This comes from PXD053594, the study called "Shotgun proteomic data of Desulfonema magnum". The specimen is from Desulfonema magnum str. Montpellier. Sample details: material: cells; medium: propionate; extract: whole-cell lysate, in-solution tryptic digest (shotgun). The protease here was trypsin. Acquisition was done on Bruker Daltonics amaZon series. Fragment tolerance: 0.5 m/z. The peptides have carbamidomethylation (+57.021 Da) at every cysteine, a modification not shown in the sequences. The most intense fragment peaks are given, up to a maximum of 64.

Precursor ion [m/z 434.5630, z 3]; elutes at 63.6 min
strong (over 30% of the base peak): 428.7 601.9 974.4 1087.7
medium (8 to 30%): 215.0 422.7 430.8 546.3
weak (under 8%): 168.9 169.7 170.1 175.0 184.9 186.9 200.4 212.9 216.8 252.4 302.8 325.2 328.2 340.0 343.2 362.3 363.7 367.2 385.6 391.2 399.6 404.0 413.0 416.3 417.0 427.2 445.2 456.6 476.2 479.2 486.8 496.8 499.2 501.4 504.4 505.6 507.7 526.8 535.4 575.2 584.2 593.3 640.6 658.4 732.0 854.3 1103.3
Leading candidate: VDLNKPMSEIR
Chance of being right: 99%
PTMs: none; Chemical formula: C55H96N16O18S; Monoisotopic mass: 1300.6809 Da; Protein: Fumarate hydratase class I (fumA, A0A975BU05); Observed mass: 1300.667 Da
What each peak is:
| m/z | ion |
|---|---|
| 215.0 | b2 |
| 399.6 | b7²⁺ |
| 422.7 | y7-NH3²⁺ |
| 428.7 | precursor-H2O³⁺ |
| 430.8 | y7²⁺ |
| 507.7 | b9²⁺ |
| 601.9 | y10²⁺ |
| 974.4 | y8 |
| 1087.7 | y9 |